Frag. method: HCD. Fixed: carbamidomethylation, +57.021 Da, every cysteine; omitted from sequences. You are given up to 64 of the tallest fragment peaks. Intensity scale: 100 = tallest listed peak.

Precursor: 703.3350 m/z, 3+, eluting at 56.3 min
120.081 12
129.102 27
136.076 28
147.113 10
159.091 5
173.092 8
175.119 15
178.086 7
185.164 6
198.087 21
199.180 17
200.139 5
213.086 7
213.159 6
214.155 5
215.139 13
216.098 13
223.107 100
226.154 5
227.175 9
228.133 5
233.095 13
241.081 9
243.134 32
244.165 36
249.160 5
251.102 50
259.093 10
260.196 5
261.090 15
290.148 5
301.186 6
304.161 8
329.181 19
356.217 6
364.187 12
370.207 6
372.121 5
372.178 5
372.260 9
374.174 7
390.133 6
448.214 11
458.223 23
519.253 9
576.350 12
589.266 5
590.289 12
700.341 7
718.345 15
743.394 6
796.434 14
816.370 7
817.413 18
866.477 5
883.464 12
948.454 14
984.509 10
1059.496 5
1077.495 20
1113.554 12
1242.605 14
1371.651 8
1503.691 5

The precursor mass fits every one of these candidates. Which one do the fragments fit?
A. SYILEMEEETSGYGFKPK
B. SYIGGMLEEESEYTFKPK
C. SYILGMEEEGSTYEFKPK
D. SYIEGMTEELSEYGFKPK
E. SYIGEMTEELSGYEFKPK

A = SYILEMEEETSGYGFKPK. Compare the matched b and y ions: 14 for A, 5 for B, 6 for C, 7 for D and 5 for E.

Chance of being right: 99%
Peak annotations: 223.107 a(2) | 251.102 b(2) | 244.165 y(2) | 243.134 int(LE) | 136.076 Imm-Y | 129.102 y(1)-H2O | 199.180 int(IL-CO) | 261.090 int(EM) | 796.434 y(7) | 1242.605 y(11) | 215.139 int(LE-CO) | 233.095 int(EM-CO) | 1113.554 y(10) | 364.187 b(3) | 883.464 y(8) | 120.081 Imm-F | 576.350 y(5) | 147.113 y(1) | 984.509 y(9) | 259.093 int(EE) | 227.175 int(IL) | 372.260 y(3) | 241.081 int(EE-H2O) | 1371.651 y(12) | 374.174 int(LEM) | 816.370 y(14)++ | 356.217 int(ILE) | 370.207 y(6)++ | 390.133 int(EME) | 226.154 y(2)-H2O | 372.121 int(EME-H2O)